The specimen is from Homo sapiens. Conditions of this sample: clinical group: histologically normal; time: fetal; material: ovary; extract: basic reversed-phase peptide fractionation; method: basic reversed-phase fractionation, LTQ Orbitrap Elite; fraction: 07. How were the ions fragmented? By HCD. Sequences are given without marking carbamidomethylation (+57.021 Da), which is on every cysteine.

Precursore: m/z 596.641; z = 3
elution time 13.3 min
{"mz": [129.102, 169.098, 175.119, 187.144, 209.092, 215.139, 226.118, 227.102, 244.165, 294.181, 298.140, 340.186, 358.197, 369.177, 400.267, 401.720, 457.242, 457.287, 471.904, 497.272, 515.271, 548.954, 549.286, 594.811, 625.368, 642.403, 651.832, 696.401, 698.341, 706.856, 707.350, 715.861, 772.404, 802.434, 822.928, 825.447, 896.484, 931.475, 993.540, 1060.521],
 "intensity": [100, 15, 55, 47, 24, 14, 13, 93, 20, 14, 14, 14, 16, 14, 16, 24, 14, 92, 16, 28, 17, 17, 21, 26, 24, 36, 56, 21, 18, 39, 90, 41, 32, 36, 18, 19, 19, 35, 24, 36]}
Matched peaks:
y1: 175.119
int TL-CO: 187.144
int TL: 215.139
b2-H2O: 227.102
b3-H2O: 340.186
b3: 358.197
y3: 400.267
y7^2: 401.720
y8-H2O^2: 457.242
y4: 457.287
y13^3: 515.271
y14^3: 548.954
y14^3 isotope: 549.286
y10^2: 594.811
y6: 642.403
y11^2: 651.832
y12-H2O^2: 706.856
y12-NH3^2: 707.350
y12^2: 715.861
y13^2: 772.404
y7: 802.434
y14^2: 822.928
y8: 931.475
y9: 1060.521
Best hit: (ac)-TTLQNKEECGKGPKR (very strong, 99%)
Taxon: Homo sapiens
Observed mass: 1786.901 Da
Residues whose order the peaks leave open: G10-K11, P13-K14